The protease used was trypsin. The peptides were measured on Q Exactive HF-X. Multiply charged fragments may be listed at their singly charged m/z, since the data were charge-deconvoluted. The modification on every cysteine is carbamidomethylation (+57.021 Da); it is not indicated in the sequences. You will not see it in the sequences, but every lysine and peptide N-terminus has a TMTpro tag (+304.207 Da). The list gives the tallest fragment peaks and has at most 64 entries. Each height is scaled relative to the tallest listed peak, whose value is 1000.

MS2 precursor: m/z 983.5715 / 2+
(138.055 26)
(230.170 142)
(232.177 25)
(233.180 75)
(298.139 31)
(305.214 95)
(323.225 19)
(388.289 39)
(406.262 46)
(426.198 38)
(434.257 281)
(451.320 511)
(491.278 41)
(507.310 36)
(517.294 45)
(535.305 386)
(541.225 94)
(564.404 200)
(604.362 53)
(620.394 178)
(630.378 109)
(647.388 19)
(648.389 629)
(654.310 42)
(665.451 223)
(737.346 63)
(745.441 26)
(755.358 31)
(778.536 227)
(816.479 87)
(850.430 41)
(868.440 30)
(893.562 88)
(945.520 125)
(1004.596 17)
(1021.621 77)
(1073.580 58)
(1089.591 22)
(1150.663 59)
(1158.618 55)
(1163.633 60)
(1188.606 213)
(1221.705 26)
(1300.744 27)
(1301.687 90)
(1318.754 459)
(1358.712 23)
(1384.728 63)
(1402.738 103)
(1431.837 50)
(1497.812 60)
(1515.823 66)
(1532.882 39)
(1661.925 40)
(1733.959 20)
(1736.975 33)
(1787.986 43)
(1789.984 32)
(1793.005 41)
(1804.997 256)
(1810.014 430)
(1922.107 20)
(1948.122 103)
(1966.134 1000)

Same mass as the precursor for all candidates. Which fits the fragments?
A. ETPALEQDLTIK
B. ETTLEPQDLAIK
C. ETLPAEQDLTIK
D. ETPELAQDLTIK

ETLPAEQDLTIK, choice C. Compare the matched b and y ions: 18 for A, 8 for B, 22 for C and 16 for D.

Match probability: 99%
Assignments: p (1966.134), b3 (648.389), y1 (451.320), y9 (1318.754), b2 (535.305), b1 (434.257), y4 (778.536), y3 (665.451), b8 (1188.606), y2 (564.404), a3 (620.394), b6 (945.520), b3-18 (630.378), b10 (1402.738), tag ion (305.214), internal PAEQD (541.225), b9 (1301.687), y5 (893.562), b5 (816.479), y6 (1021.621), b11 (1515.823), b10-18 (1384.728), b11-18 (1497.812), y7 (1150.663), b7 (1073.580), y10 (1431.837), a1 (406.262), b2-18 (517.294), internal PAEQDL (654.310), y11 (1532.882), internal PAEQ (426.198), a2 (507.310), internal PAE (298.139), y9-18 (1300.744), y8 (1221.705), b4 (745.441), y6-17 (1004.596)